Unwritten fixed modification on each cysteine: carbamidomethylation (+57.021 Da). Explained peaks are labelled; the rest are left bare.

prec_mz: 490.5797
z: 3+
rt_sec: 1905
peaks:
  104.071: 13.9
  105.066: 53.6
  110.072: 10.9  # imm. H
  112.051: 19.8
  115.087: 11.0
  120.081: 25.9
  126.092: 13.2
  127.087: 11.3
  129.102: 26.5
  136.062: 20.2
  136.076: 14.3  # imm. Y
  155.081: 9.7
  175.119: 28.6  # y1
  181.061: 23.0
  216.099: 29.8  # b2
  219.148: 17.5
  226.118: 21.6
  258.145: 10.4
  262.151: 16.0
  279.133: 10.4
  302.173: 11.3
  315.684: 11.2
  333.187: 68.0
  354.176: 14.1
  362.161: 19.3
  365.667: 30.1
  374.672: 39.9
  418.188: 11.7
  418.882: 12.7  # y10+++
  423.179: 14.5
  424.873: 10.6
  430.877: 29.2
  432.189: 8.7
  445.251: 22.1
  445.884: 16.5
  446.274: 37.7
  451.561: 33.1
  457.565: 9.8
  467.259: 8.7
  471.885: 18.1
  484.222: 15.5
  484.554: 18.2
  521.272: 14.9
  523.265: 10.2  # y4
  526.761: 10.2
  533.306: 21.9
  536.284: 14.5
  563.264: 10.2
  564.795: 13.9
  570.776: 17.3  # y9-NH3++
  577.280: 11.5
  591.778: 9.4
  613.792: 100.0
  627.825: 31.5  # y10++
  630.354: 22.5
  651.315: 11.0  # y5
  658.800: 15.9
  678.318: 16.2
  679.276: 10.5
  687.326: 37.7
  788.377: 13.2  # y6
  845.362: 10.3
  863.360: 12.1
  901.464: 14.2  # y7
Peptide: SQPQQLHQGQYR (strong, 90%)
Modifications: none; Explained intensity: 15%; Bond coverage: 6 of 11; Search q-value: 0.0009; Protein match: Tudor domain-containing protein 3 (TDRD3, Q9H7E2); Residues: 291-302; Neutral mass: 1468.717 Da; Residues the ladder does not order: S1-Q2, P3-Q5, G9-Y11

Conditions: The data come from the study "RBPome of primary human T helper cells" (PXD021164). Material from Homo sapiens was analysed. Sample conditions: material: induced regulatory CD4+ T cells; treatment: UV crosslinking; extract: oligo-dT RNA interactome capture eluate, RNase treated. enzyme=trypsin. Mass spectrometer Q Exactive HF, fragmentation HCD.